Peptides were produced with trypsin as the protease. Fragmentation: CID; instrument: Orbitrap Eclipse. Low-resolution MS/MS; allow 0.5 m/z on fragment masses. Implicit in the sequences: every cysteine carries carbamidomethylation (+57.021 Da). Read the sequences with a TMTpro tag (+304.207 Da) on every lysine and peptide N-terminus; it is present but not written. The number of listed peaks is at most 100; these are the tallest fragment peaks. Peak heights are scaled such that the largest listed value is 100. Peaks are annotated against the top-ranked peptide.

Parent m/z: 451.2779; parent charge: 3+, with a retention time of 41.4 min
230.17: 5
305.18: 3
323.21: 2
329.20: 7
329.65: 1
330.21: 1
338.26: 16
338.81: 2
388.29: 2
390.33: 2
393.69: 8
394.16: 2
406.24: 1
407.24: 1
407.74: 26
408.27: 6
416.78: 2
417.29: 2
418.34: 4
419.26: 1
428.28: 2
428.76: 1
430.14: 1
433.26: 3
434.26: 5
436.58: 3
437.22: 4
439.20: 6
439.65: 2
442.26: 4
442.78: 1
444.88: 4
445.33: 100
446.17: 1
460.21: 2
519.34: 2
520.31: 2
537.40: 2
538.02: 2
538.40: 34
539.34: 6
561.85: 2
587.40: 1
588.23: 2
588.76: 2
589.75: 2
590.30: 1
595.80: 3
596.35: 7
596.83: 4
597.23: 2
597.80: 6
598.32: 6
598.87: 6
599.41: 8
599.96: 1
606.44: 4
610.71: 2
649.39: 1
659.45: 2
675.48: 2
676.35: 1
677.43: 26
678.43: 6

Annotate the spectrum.
parent-H2O^3 at 445.33 | y2 at 538.40 | b5^2 at 407.74 | b4 at 677.43 | y3^2 at 338.26 | b4 isotope at 678.43 | y2 isotope at 539.34 | b3 at 606.44 | y5^2 at 417.29

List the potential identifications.
- TLSAHSK [0.95]

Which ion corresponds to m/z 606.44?
m/z 606.44 is b3: the first 3 residues (TLS), charge 1+.